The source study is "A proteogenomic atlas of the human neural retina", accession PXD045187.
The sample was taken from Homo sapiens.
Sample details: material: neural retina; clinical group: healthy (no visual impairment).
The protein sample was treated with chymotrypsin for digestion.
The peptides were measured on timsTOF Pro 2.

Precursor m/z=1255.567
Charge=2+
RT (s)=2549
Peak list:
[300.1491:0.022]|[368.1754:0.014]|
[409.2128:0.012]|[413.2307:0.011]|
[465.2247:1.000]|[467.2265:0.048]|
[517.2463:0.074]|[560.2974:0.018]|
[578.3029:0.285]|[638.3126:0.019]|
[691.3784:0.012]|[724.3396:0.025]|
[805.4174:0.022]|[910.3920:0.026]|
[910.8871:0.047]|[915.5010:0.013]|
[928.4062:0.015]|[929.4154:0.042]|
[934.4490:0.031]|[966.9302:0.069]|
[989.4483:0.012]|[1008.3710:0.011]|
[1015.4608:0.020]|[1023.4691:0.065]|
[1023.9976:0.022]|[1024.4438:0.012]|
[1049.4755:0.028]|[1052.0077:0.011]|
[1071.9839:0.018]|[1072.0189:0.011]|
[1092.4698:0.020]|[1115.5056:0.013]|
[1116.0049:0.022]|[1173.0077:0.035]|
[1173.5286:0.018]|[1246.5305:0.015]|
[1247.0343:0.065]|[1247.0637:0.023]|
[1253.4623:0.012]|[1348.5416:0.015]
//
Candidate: VHGDDLSGFYQEIDENILPSDF
Match confidence: almost certain, 99%
PTMs: none; Calculated mass: 2509.1285 Da; Cleavages seen: 12 of 21; From protein: Retinaldehyde-binding protein 1 (RLBP1, P12271); Position in protein: 268-289; Species: Homo sapiens; Observed mass: 2509.119 Da; Residues whose order the peaks leave open: V1-S7, G8-F9, Y10-E12
Ions assigned: 578.3029 (y5) | 691.3784 (y6) | 724.3396 (b7) | 805.4174 (y7) | 910.3920 (b16²⁺) | 910.8871 (b16²⁺+i) | 928.4062 (b9) | 934.4490 (y8) | 966.9302 (b17²⁺) | 1023.4691 (b18²⁺) | 1049.4755 (y9) | 1072.0189 (b19²⁺) | 1115.5056 (b20²⁺) | 1116.0049 (b20²⁺+i) | 1173.0077 (b21²⁺) | 1173.5286 (b21²⁺+i) | 1246.5305 (parent-H2O²⁺) | 1247.0637 (parent-NH3²⁺) | 1348.5416 (b12)